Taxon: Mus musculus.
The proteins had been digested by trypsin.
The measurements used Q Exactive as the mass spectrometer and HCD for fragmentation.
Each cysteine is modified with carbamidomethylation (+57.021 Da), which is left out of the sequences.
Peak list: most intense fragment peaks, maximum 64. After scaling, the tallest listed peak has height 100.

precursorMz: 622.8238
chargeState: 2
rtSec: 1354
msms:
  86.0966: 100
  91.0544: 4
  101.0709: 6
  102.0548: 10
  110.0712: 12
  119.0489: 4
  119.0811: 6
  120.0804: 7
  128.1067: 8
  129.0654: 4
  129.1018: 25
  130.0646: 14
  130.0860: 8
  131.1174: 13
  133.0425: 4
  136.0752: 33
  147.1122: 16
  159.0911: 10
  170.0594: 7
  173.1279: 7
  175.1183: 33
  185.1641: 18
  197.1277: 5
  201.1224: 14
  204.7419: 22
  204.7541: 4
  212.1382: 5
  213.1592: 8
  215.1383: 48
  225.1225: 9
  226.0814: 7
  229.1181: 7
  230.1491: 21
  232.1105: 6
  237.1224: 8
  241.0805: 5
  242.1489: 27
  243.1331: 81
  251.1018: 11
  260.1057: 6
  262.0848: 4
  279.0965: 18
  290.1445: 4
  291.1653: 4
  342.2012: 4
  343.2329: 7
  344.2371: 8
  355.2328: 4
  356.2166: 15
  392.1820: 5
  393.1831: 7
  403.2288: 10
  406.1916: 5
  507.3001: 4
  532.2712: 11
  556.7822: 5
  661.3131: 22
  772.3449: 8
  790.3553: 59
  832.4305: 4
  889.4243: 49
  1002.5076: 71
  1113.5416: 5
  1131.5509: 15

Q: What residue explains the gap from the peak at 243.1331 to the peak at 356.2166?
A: Here the gap is 113.0835, a match for leucine or isoleucine (L/I) with its residue mass of 113.0841.

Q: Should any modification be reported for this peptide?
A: Affirmative: deamidation on Q2.

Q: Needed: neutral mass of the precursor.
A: First m/z − 1.00728, then × 2: 1243.633 Da.

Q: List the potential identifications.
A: IQ(deam)LVEEELDR
Conf.: secure, 98%

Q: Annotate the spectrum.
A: 86.10 = Imm-L/I; 102.05 = Imm-E; 175.12 = y(1); 185.16 = int LV-28; 201.12 = int VE-28; 213.16 = int LV; 215.14 = a(2); 225.12 = b(2)-18; 229.12 = int VE; 243.13 = b(2); 290.14 = y(2); 342.20 = int Q(deam)LV; 356.22 = b(3); 403.23 = y(3); 532.27 = y(4); 661.31 = y(5); 772.34 = y(6)-18; 790.36 = y(6); 889.42 = y(7); 1002.51 = y(8); 1113.54 = y(9)-18; 1131.55 = y(9)

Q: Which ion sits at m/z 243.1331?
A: The m/z 243.1331 peak is b(2), meaning the first 2 residues (IQ), charge 1+.

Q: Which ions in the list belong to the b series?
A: b2 and b3.